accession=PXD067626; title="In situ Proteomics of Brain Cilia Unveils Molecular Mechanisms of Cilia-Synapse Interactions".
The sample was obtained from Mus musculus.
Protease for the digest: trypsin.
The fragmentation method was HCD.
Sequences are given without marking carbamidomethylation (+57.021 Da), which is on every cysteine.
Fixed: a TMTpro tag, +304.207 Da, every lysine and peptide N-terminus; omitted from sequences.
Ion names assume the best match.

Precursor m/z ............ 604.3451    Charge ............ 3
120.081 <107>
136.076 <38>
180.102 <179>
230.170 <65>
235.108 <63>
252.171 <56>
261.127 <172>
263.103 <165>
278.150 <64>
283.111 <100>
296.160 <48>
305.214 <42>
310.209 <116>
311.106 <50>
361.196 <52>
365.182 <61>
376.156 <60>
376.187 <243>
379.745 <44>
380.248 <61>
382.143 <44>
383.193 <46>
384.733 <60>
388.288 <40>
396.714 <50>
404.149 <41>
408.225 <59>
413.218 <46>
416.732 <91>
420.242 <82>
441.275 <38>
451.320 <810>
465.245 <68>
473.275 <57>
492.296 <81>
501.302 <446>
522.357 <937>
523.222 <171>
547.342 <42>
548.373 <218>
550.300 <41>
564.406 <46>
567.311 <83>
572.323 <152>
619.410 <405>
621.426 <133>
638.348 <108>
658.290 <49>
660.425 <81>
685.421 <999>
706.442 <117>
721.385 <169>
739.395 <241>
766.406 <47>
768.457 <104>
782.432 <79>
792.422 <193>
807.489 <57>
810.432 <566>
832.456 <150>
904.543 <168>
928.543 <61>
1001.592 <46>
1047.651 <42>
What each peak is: 451.320 (y1 +K) | 522.357 (y2 +A) | 619.410 (y3 +P) | 310.209 (y3^2) | 706.442 (y4 +S) | 807.489 (y5 +T) | 904.543 (y6 +P) | 1001.592 (y7 +P) | 501.302 (y7^2) | 420.242 (b1 +D) | 567.311 (b2 +F) | 638.348 (b3 +A) | 739.395 (b4 +T) | 810.432 (b5 +A) | 492.296 (y7-H2O^2) | 721.385 (b4-H2O) | 792.422 (b5-H2O) | 782.432 (a5) | 278.150 (internal PPT-H2O) | 296.160 (internal PPT) | 383.193 (internal PPTS) | 120.081 (F immonium) | 305.214 (whole tag)
What it could be:
  DFATAPPTSPAK, probability 99%
Mods: only the fixed ones; Molecular formula: C70[13C]14H133N15[15N]4O24; Monoisotopic mass: 1810.0122 Da; Mass error: +0.7 ppm; Bonds covered: 11 of 11; Precursor neutral mass: 1810.013 Da